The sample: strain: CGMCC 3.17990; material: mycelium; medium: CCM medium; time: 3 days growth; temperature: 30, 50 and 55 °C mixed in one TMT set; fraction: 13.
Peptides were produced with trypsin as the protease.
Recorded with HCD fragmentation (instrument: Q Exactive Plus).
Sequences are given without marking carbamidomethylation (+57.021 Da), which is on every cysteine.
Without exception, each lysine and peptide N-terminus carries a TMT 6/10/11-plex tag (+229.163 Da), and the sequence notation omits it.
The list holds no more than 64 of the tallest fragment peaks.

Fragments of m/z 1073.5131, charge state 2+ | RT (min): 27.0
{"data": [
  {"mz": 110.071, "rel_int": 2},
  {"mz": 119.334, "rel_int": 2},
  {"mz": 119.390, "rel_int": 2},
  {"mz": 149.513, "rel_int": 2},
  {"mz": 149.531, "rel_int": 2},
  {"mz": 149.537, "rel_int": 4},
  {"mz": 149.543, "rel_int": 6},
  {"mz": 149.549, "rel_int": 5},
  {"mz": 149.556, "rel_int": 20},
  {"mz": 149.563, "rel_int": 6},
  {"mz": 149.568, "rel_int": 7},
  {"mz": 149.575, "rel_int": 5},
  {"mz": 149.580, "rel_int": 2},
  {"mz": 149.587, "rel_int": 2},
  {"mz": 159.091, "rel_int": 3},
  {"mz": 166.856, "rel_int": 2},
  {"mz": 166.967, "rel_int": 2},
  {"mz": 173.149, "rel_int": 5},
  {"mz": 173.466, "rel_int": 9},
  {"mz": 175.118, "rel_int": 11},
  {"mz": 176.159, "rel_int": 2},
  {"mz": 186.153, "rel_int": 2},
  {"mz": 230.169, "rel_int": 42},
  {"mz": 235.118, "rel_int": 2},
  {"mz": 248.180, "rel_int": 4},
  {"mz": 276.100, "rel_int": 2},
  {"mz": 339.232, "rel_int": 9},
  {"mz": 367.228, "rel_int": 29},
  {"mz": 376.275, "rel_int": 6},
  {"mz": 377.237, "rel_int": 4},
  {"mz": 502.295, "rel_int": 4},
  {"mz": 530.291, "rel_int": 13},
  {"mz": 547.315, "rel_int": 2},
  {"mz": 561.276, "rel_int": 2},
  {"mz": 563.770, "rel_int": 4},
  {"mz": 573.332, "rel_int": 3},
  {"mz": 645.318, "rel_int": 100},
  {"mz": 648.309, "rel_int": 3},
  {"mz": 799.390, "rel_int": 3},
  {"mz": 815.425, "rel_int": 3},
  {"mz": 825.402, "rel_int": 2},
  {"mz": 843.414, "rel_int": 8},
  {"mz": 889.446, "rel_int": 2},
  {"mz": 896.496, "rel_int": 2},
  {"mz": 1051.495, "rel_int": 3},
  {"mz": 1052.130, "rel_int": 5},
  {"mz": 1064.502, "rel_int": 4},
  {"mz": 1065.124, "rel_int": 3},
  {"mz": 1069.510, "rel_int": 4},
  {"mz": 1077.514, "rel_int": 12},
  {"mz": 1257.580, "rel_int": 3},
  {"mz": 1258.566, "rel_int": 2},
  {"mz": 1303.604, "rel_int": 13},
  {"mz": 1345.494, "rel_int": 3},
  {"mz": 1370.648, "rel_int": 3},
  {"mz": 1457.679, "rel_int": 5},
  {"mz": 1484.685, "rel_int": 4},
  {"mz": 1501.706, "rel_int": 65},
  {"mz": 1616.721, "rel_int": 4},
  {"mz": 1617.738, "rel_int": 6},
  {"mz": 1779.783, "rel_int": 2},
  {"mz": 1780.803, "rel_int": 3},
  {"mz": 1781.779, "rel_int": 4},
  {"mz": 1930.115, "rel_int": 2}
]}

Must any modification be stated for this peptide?
No, none.

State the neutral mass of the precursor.
The m/z less the proton mass (1.00728), all multiplied by 2, is 2145.012 Da.

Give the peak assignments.
175.118 [y_1] | 561.276 [y_4] | 648.309 [y_5] | 889.446 [y_7] | 1077.514 [y_9] | 1303.604 [y_11] | 1501.706 [y_13] | 1616.721 [y_14] | 1779.783 [y_15] | 367.228 [b_1] | 530.291 [b_2] | 645.318 [b_3] | 843.414 [b_5] | 1069.510 [b_7] | 563.770 [b_8++] | 1257.580 [b_9] | 1370.648 [b_10] | 1484.685 [y_13-NH3] | 825.402 [b_5-H2O] | 1051.495 [b_7-H2O] | 339.232 [a_1] | 502.295 [a_2] | 815.425 [a_5] | 1064.502 [parent-H2O++] | 110.071 [imm H] | 159.091 [imm W] | 230.169 [tag ion] | 1617.738 [y_14 M+1]

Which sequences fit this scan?
HYDPTPEGMIQSWAER, confident, 99%

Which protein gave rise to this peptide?
Dipeptidyl peptidase 3 (CTHT_0009590, G0S0D1, Chaetomium thermophilum), residues 690 to 705.

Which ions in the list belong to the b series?
b1, b2, b3, b5, b7, b8, b9 and b10.

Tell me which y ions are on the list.
y1, y4, y5, y7, y9, y11, y13, y14 and y15.

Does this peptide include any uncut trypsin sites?
It has none.